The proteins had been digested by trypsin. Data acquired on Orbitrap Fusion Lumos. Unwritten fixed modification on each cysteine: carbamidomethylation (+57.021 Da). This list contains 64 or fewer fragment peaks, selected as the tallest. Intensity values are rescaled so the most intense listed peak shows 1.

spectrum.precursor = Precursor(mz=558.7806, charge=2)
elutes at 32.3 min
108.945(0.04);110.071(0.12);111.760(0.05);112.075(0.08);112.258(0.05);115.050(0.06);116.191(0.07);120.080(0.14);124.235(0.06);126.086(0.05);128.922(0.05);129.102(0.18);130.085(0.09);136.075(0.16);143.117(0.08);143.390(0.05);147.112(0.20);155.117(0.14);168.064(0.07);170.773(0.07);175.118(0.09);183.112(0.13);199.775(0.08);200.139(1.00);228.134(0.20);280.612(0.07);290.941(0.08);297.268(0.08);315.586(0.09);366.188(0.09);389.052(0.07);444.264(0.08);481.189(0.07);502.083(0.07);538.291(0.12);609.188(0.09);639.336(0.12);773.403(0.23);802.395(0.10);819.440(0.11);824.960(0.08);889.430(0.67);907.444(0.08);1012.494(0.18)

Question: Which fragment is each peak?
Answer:
- 147.112: y1 +K
- 538.291: y4 +EYV
- 639.336: y5 +T
- 802.395: y6 +Y
- 889.430: y7 +S
- 228.134: b2 +NL
- 129.102: y1-H2O
- 130.085: y1-NH3
- 200.139: a2
- 481.189: internal SYTE
- 136.075: immonium Y

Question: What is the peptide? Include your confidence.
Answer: NLSYTEYVK
Est. probability: 0.99

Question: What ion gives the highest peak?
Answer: The annotation at m/z 200.139 is a2, which stands for the first 2 residues (NL), charge 1+, minus CO.

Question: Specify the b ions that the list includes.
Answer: b2.

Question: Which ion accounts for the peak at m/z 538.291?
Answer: The ion y4 accounts for m/z 538.291: the last 4 residues (EYVK), charge 1+.

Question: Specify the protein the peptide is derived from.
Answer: Peptidoglycan glycosyltransferase (Fjoh_1805, A5FIX8), residues 133 to 141.